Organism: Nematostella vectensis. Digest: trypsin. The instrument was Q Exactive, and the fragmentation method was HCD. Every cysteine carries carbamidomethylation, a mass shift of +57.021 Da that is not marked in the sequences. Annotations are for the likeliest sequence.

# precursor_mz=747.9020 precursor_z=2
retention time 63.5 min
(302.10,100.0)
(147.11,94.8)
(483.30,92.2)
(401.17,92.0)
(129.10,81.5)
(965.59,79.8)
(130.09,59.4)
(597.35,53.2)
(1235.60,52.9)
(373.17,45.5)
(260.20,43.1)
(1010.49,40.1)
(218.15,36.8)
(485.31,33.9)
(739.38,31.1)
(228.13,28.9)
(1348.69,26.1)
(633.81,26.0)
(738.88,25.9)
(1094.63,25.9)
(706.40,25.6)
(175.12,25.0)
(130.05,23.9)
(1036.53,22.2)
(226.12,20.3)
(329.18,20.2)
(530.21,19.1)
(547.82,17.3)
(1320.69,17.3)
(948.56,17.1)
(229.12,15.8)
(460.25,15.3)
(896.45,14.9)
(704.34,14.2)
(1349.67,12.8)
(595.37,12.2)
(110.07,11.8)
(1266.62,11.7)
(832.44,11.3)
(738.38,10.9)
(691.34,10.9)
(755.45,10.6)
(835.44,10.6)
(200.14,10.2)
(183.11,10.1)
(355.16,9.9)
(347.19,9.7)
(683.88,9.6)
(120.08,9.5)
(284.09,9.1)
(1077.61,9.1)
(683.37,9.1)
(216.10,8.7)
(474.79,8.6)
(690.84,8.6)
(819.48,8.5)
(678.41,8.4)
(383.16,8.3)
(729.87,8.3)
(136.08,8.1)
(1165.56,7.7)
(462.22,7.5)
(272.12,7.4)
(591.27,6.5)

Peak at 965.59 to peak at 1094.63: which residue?
The peaks are 129.04 apart, matching glutamate (E) with residue mass 129.04.

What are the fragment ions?
ion	m/z
y1	147.11
y2	260.20
y4	485.31
y6	755.45
y8	965.59
y8(2+)	483.30
y9	1094.63
y9(2+)	547.82
y10(2+)	597.35
y12(2+)	683.37
b1	130.05
b3	302.10
b4	401.17
b5	530.21
b8	896.45
b9	1010.49
b11	1235.60
b12	1348.69
y1-18	129.10
y1-17	130.09
y8-17	948.56
y8-17(2+)	474.79
y9-17	1077.61
b3-18	284.09
b4-18	383.16
a4	373.17
a12	1320.69
precursor-17(2+)	739.38
int. PQ	226.12
int. VE	229.12
int. GDV	272.12
int. PIRNPQ	706.40
y12(2+) isotope	683.88

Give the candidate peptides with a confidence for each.
(+42.01)-SGDVEPIRNPQIK [confident]